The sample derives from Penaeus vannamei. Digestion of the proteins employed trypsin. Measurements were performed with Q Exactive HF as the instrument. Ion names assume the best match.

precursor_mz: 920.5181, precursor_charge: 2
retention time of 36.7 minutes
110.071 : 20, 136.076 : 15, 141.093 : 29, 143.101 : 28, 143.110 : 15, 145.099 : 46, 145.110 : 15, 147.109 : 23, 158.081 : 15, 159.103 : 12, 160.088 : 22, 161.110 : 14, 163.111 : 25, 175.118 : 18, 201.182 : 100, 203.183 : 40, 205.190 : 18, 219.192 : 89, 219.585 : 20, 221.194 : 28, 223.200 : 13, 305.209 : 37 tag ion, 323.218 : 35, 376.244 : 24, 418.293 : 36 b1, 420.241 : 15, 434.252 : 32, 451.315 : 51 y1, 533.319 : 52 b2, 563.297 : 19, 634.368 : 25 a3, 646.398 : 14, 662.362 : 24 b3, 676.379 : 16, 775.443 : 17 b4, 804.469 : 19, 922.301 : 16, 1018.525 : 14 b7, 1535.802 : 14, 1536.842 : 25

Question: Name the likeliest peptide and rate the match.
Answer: (itraq8)-LDEIGADTAQAK(itraq8)
Conf.: secure, 99%